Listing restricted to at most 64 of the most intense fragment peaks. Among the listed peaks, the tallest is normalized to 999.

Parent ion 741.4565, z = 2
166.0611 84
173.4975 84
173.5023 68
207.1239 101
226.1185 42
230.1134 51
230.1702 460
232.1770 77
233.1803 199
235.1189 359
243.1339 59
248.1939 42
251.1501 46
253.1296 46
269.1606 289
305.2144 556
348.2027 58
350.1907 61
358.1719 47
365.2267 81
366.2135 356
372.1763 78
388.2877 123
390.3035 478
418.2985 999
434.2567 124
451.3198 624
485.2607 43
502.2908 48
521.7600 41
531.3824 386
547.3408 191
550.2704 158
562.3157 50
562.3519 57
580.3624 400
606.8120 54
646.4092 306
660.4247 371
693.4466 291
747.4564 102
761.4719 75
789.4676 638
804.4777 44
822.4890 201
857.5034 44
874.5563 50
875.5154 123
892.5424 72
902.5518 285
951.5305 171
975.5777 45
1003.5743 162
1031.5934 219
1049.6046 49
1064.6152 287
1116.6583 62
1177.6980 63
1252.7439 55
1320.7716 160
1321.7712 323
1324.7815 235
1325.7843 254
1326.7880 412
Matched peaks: int. LE 243.1339 | whole tag 305.2144 | int. LEE 372.1763 | a1 390.3035 | b1 418.2985 | y1 451.3198 | int. LEEI 485.2607 | b2 531.3824 | y2-H2O 562.3519 | y2 580.3624 | b3 660.4247 | y3 693.4466 | a4 761.4719 | b4 789.4676 | y4-H2O 804.4777 | y4 822.4890 | a5 874.5563 | b5 902.5518 | y5 951.5305 | b6 1031.5934 | y6 1064.6152
Proposed peptide: [TMTpro]-ILEEIEK[TMTpro] 55% / [TMTpro]-ILEELEK[TMTpro] 30% / [TMTpro]-LLEEIEK[TMTpro] 5% / [TMTpro]-LLEELEK[TMTpro] 5%

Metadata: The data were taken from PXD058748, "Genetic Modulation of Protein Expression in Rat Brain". Biological source: Rattus norvegicus. Recorded for this sample: material: whole brain. Proteolytic enzyme: trypsin. Data were collected with HCD fragmentation on Orbitrap Fusion.